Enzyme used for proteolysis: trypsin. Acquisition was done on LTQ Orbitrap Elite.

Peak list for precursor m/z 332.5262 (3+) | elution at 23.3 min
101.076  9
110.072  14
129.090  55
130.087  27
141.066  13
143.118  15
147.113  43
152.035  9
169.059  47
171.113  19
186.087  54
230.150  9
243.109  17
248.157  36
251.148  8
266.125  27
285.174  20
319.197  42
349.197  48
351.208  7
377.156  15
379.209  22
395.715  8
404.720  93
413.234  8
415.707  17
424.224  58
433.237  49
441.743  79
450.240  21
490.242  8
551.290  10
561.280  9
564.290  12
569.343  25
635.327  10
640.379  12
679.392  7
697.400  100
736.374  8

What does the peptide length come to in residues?
Residue count: 10.

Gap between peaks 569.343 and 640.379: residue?
The difference is 71.036, which corresponds to alanine (A), residue mass 71.037.

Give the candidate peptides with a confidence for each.
1. IGQGAHIATK (99%)

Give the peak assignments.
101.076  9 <?>
110.072  14 <imm H>
129.090  55 <?>
130.087  27 <y1-NH3>
141.066  13 <?>
143.118  15 <a2>
147.113  43 <y1>
152.035  9 <?>
169.059  47 <?>
171.113  19 <b2>
186.087  54 <int. GQ>
230.150  9 <y2-H2O>
243.109  17 <int. GQG>
248.157  36 <?>
251.148  8 <int. HI>
266.125  27 <int. GAH>
285.174  20 <y5++>
319.197  42 <y3>
349.197  48 <?>
351.208  7 <?>
377.156  15 <?>
379.209  22 <int. GAHI>
395.715  8 <?>
404.720  93 <y8-NH3++>
413.234  8 <y8++>
415.707  17 <?>
424.224  58 <?>
433.237  49 <?>
441.743  79 <y9++>
450.240  21 <?>
490.242  8 <?>
551.290  10 <?>
561.280  9 <?>
564.290  12 <b6>
569.343  25 <y5>
635.327  10 <?>
640.379  12 <y6>
679.392  7 <y7-H2O>
697.400  100 <y7>
736.374  8 <?>

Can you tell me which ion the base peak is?
m/z 697.400 corresponds to y7, i.e. the last 7 residues (GAHIATK), charge 1+.

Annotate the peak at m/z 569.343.
m/z 569.343 is y5: the last 5 residues (HIATK), charge 1+.